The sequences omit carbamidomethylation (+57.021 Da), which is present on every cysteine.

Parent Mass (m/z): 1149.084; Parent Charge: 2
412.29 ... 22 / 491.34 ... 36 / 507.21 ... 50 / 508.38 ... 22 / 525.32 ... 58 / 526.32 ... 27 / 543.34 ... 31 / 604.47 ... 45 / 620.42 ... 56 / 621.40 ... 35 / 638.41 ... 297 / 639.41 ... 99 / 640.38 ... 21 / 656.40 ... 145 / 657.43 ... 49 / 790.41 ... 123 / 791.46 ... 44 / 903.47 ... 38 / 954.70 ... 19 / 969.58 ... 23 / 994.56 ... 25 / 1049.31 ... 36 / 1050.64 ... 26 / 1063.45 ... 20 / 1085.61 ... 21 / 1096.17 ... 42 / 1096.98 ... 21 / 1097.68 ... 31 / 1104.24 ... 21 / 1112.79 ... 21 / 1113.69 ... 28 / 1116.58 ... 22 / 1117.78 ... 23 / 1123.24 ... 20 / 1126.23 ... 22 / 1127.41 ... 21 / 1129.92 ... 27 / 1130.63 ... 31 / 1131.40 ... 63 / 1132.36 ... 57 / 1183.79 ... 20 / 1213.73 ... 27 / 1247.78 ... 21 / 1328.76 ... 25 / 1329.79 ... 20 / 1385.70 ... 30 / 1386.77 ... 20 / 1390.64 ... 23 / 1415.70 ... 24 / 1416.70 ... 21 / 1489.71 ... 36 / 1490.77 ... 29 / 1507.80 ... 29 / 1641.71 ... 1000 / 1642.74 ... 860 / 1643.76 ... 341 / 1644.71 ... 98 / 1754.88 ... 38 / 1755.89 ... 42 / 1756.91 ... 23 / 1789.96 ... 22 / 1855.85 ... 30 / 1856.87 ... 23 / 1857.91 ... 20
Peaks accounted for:
| m/z | ion |
|---|---|
| 1641.71 | y14 |
| 1642.74 | y14 iso1 |
| 638.41 | b6-H2O |
| 656.40 | b6 |
| 790.41 | y7 |
| 525.32 | b5-H2O |
| 657.43 | b6 iso1 |
| 604.47 | y6 |
| 791.46 | y7 iso1 |
| 1755.89 | y15 iso1 |
| 903.47 | y8 |
| 1754.88 | y15 |
| 491.34 | y5 |
| 1489.71 | b13-H2O |
| 543.34 | b5 |
| 1855.85 | y16 |
| 1507.80 | b13 |
| 1213.73 | y10 |
| 1050.64 | y9 |
| 1328.76 | y11 |
| 1415.70 | y12 |
| 969.58 | b9 |
| 1856.87 | y16 iso1 |
| 1789.96 | b15-NH3 |
| 1416.70 | y12 iso1 |
| 1329.79 | y11 iso1 |
Proposed sequence: LSQLTIPESDYFIWITGEGK (prob. 99%)
Chemical formula: C107H161N23O33
Intensity explained: 67%
Cleavages seen: 11 of 19
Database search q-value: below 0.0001
Order not fixed by the main ion series: L1-L4, P7-E8, T16-K20

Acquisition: The proteins underwent trypsin digestion. For these measurements the instrument was LTQ Orbitrap Velos. The fragment scans are low resolution (about ±0.5 m/z).